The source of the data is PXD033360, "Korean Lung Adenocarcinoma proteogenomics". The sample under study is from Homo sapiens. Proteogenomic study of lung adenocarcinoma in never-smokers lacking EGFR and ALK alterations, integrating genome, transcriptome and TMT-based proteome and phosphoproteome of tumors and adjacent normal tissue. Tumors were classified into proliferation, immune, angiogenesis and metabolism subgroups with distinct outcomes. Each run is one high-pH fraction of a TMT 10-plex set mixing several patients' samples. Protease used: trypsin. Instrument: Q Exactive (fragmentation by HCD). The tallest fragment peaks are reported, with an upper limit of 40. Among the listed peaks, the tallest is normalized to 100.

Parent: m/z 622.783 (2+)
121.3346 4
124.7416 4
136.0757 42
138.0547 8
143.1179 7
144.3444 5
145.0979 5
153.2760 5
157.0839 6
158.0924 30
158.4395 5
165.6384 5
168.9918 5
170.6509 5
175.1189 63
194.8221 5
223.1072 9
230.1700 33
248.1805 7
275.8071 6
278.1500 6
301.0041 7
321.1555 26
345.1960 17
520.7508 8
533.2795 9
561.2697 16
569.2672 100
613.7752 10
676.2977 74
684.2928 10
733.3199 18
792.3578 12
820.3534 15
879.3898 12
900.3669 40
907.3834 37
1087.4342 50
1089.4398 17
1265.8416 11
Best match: [TMT6plex]-DSQ[Deamidated]DGSSYR [almost certain, 98%]
Theoretical neutral mass: 1243.5520 Da; Share of listed intensity explained: 75%; Protein: LIM and SH3 domain protein 1 (LASP1, Q14847); Organism: Homo sapiens; Stretches of unproven order: S2-Q3
Fragment ions:
136.0757: imm Y
158.0924: y1-NH3
175.1189: y1
230.1700: cleaved tag
321.1555: y2-NH3
345.1960: b1
533.2795: a3
561.2697: b3
569.2672: y5
613.7752: precursor-H2O(2+)
676.2977: b4
684.2928: y6
733.3199: b5
792.3578: a6
820.3534: b6
879.3898: a7
900.3669: y8
907.3834: b7